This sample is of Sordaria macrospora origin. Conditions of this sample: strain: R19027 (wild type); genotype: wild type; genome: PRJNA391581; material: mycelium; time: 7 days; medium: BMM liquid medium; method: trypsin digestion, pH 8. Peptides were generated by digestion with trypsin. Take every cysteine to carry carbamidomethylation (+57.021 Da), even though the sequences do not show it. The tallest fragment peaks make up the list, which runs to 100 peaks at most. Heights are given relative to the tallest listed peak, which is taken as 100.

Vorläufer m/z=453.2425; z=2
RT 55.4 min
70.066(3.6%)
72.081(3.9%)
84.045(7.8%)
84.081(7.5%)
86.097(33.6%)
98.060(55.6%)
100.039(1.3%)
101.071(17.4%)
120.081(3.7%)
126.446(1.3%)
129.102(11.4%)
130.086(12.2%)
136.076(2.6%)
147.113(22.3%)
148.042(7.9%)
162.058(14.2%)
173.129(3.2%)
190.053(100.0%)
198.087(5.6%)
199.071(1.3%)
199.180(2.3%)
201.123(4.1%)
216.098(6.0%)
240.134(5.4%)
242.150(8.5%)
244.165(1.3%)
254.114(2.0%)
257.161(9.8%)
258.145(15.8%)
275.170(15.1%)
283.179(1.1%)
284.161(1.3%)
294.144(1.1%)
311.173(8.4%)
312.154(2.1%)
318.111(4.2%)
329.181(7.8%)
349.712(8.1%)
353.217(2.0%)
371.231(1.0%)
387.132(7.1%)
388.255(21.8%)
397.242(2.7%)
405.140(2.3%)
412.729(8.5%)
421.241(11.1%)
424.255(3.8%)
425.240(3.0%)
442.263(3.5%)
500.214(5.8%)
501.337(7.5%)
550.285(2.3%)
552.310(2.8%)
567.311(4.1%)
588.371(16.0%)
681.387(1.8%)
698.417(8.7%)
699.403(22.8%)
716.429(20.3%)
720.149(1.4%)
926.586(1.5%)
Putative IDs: {"[+42.0106]-M[+15.9949]QSILQK": "99%"}
Elemental formula: C38H68N10O13S
Monoisotopic mass: 904.4688 Da
Bonds covered: 6 of 6
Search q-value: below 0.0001
Protein match: Uncharacterized protein (SMACR_03183, A0A8S8ZYU0)
Taxon: Sordaria macrospora
Order taken from the database: none
Interpreted peaks: {"Imm-Q-NH3": 84.045, "Imm-K-NH3": 84.081, "Imm-L/I": 86.097, "Imm-Q": 101.071, "y1-H2O": 129.102, "y1-NH3": 130.086, "y1": 147.113, "a1": 162.058, "internal-SI-CO": 173.129, "b1": 190.053, "internal-QS-H2O": 198.087, "internal-SI": 201.123, "internal-QS": 216.098, "internal-LQ": 242.150, "b2-CH4SO": 254.114, "y2-H2O": 257.161, "y2-NH3": 258.145, "y2": 275.170, "internal-QSI-H2O": 311.173, "b2": 318.111, "internal-QSI": 329.181, "y6-H2O^2+": 349.712, "y3-NH3": 371.231, "b3-H2O": 387.132, "y3": 388.255, "b3": 405.140, "parent-CH4SO^2+": 421.241, "internal-QSIL": 442.263, "b4-H2O": 500.214, "y4": 501.337, "b5-CH4SO": 567.311, "y5": 588.371, "y6-H2O": 698.417, "y6-NH3": 699.403, "y6": 716.429}